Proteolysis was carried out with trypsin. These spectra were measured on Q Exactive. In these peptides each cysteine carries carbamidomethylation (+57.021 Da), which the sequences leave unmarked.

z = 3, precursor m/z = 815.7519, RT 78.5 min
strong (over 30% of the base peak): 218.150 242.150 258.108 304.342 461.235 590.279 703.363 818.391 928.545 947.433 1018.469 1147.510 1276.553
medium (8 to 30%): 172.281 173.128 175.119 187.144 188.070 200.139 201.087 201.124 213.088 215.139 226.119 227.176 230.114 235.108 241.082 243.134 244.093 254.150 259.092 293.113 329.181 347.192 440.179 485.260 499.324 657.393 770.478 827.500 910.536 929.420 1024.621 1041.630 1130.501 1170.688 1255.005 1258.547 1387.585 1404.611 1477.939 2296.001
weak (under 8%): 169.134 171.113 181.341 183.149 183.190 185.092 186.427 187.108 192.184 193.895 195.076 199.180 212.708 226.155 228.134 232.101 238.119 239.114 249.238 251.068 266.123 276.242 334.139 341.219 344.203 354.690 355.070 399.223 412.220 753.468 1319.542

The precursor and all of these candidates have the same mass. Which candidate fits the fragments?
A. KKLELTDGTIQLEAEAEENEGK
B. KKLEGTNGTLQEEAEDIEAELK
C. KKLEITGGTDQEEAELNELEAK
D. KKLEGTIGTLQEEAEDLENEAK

Pick D, KKLEGTIGTLQEEAEDLENEAK. Match counts for b and y ions: 1 for A, 2 for B, 7 for C and 17 for D.

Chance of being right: 99%
Peak labels: {"1018.469": "y9+", "947.433": "y8+", "818.391": "y7+", "461.235": "y4+", "703.363": "y6+", "1147.510": "y10+", "590.279": "y5+", "1276.553": "y11+", "242.150": "int LQ", "928.545": "b9+", "218.150": "y2+", "258.108": "int QE", "1041.630": "b10+", "1404.611": "y12+", "241.082": "int EE-H2O", "201.087": "int EA", "1387.585": "y12-NH3+", "187.144": "int TI-CO", "215.139": "int TI", "657.393": "b6+", "347.192": "y3+", "244.093": "int EN", "770.478": "b7+", "201.124": "y2-NH3+", "910.536": "b9-H2O+", "329.181": "y3-H2O+", "243.134": "int LE", "929.420": "y8-H2O+", "200.139": "y2-H2O+", "230.114": "int QE-CO", "1258.547": "y11-H2O+", "827.500": "b8+", "499.324": "b4+", "259.092": "int EE", "171.113": "int IG"}